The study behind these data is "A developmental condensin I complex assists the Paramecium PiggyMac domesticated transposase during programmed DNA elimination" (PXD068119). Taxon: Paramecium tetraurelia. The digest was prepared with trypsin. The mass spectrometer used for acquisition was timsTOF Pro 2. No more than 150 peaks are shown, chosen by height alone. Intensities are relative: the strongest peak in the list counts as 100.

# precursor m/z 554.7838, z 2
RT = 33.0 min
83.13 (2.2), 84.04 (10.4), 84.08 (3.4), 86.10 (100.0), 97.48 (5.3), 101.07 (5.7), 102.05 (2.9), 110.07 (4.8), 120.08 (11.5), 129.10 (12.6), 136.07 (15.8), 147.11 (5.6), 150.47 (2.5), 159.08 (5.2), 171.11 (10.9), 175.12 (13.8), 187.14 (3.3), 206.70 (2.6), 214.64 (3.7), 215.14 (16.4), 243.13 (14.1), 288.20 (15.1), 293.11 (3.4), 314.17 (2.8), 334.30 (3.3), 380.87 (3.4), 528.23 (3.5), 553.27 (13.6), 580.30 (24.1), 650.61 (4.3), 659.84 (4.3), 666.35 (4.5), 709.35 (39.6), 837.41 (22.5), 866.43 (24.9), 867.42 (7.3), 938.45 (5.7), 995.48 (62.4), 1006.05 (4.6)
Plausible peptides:
1. IGTQEYELR [very strong]
Chemical formula: C48H77N13O17
Calculated mass: 1107.5560 Da
Precursor mass error: -2.7 ppm
Explained intensity: 73%
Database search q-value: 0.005
Measured neutral mass: 1107.553 Da
Order not fixed by the main ion series: Y6-E7
Annotation:
y1	175.12
y2	288.20
y4	580.30
y5	709.35
y6	837.41
y7	938.45
y8	995.48
b2	171.11
int. GT	159.08
int. EL-CO	215.14
int. EL	243.13
int. EY	293.11
Imm-E-H2O	84.04
Imm-L/I	86.10
Imm-Q	101.07
Imm-E	102.05
Imm-Y	136.07